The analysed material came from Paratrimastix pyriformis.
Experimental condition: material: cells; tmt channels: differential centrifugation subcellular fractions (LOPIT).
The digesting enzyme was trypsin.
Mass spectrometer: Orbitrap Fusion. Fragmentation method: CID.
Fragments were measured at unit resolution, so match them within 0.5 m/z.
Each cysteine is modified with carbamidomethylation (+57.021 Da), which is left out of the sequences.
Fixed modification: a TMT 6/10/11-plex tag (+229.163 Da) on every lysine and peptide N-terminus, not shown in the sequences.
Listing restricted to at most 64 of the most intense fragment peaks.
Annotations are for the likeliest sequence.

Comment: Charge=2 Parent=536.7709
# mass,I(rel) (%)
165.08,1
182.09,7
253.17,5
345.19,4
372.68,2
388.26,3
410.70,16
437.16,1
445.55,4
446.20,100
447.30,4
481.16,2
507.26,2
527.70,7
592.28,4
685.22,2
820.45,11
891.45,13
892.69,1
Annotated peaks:
- y(1), 182.09
- y(2), 253.17
- b(2), 388.26
- a(3), 507.26
- parent-H2O++, 527.70
- b(4), 592.28
- y(6), 685.22
- b(6), 820.45
- b(7), 891.45
Rank 1: SAFGPMAY
Confidence: 0.99
Theoretical neutral mass: 1071.5262 Da; Precursor mass error: +1.0 ppm; Intensity explained: 29%; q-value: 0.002; From protein: Citrate lyase alpha chain (PAPYR_9652, A0ABQ8U7X2); Protein positions: 204-211; Cleavage: one end was not made by the enzyme